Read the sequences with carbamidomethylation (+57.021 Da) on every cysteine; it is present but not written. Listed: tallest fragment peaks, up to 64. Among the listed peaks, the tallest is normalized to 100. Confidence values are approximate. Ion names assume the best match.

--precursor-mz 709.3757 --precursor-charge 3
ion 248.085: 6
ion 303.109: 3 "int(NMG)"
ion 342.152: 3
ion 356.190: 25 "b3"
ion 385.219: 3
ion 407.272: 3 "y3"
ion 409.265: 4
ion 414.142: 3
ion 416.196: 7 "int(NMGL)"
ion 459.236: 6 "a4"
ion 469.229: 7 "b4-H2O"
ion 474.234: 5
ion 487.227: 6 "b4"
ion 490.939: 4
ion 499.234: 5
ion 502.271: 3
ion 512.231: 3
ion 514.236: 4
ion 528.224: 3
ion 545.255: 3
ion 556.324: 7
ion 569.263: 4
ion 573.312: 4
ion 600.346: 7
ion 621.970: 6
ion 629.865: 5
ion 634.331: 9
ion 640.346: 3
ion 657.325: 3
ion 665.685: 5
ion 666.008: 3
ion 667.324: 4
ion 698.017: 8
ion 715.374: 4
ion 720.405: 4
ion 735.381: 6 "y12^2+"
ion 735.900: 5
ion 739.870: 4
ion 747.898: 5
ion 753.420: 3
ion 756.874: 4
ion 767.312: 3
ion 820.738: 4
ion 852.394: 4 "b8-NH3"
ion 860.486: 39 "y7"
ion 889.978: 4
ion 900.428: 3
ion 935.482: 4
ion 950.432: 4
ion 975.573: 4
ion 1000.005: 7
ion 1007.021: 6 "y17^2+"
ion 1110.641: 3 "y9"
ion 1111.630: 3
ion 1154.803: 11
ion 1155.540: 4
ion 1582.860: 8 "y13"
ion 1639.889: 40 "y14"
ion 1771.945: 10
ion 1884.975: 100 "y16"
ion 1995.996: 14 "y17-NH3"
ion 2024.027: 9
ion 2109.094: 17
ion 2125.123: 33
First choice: LQNMGLPDFHIPENLFLK [secure]
Error: +1.1 ppm | Explained intensity: 51% | Cleavages seen: 9 of 17 | Protein's organism: Homo sapiens | Observed mass: 2125.105 Da | Cleavage: one end was not made by the enzyme | Order taken from the database: P7-F9, H10-I11, P12-L15, F16-K18

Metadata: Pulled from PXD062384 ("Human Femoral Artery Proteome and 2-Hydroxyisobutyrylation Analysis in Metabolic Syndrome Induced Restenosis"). organism=Homo sapiens. Enzyme: trypsin. The mass spectrometer was timsTOF Pro. Peaks come from MaxQuant's processed lists, in which most multiply charged fragments are given as 1+.